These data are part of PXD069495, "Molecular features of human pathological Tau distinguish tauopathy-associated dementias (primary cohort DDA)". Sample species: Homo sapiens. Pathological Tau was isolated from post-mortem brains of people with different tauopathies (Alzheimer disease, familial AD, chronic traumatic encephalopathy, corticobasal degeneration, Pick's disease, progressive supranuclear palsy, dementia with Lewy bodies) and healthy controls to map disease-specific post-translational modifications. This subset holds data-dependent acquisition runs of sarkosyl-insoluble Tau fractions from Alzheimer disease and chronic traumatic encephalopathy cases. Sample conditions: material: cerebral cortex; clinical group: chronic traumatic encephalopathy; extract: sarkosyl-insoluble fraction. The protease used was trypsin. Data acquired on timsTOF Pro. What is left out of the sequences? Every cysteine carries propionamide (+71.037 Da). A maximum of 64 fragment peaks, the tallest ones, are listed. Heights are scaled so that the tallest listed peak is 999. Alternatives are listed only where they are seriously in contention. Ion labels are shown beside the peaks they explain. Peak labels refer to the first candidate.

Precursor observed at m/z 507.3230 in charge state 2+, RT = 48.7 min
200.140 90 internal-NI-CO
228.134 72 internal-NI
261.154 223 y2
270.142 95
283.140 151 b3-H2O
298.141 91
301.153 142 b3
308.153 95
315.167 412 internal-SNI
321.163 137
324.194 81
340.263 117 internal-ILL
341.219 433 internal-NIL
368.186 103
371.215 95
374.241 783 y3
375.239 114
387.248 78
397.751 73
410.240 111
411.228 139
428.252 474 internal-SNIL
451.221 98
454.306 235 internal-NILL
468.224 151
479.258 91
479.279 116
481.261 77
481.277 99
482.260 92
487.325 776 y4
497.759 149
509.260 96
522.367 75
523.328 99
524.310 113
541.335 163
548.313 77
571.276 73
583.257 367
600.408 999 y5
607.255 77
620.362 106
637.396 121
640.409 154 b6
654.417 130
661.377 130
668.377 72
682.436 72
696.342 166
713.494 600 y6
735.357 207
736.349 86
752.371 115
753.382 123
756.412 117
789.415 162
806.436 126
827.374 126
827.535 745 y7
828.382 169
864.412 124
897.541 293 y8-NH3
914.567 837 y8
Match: VSNILLINK (prob. 0.99)
Modifications: none | Theoretical neutral mass: 1012.6281 Da | Explained intensity: 58% | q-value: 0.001 | Protein's organism: Homo sapiens | Stretches of unproven order: N8-K9